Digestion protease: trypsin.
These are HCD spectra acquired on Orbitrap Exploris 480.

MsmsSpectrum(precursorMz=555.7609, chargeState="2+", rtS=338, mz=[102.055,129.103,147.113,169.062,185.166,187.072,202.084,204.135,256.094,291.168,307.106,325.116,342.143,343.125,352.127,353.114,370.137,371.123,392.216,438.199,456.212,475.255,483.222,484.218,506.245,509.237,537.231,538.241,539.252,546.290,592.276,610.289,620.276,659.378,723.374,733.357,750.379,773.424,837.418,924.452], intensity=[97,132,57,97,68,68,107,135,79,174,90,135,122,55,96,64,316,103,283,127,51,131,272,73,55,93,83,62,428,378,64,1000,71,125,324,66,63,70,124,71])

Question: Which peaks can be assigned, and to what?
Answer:
  102.055 a1
  129.103 y1-H2O
  147.113 y1
  169.062 b2-H2O
  187.072 b2
  202.084 int. SN
  204.135 y2
  256.094 b3-H2O
  291.168 y3
  370.137 b4-H2O
  371.123 b4-NH3
  392.216 y4
  475.255 y5-CH4SO
  483.222 b5-H2O
  539.252 y5
  546.290 y6-CH4SO
  592.276 y6-H2O
  610.289 y6
  659.378 y7-CH4SO
  723.374 y7
  773.424 y8-CH4SO
  837.418 y8
  924.452 y9

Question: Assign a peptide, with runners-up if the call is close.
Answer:
  EGSNLAM[+15.9949]TSGK, 99%

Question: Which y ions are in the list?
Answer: y1, y2, y3, y4, y5, y6, y7, y8 and y9.